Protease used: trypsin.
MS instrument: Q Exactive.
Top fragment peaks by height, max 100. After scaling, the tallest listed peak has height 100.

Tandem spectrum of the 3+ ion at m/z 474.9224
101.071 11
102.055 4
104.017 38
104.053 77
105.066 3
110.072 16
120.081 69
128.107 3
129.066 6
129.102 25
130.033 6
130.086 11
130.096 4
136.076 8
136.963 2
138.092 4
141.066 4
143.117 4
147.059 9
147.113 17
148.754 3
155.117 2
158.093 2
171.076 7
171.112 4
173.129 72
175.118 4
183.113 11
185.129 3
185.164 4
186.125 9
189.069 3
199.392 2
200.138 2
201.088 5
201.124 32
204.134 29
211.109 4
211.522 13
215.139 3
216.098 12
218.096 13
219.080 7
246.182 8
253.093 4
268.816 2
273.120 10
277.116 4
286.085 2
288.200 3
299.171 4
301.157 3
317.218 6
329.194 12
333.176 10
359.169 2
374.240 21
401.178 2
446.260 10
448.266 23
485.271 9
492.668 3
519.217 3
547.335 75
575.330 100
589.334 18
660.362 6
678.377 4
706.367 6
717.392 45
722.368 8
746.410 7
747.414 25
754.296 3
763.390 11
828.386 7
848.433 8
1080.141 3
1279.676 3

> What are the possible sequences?
RTAFVMGASQGIGK [99%]

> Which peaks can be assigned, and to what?
ion	m/z
immonium Q	101.07
immonium M	104.05
immonium F	120.08
int. GA	129.07
y1-H2O	129.10
y1-NH3	130.09
int. GI-CO	143.12
y1	147.11
int. GI	171.11
y2-H2O	186.13
int. MG	189.07
y2	204.13
int. SQ	216.10
int. SQG	273.12
int. QGI	299.17
y3	317.22
b3	329.19
y4	374.24
y5-NH3	485.27
a5	547.34
b5	575.33
y6	589.33
y7	660.36
a6	678.38
b6	706.37
y8	717.39
b7	763.39
y9	848.43

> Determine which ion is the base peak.
m/z 575.330 is labelled b5, which refers to the first 5 residues (RTAFV), charge 1+.

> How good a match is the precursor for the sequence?
theoretical_mz=474.9222; error=+0.3 ppm.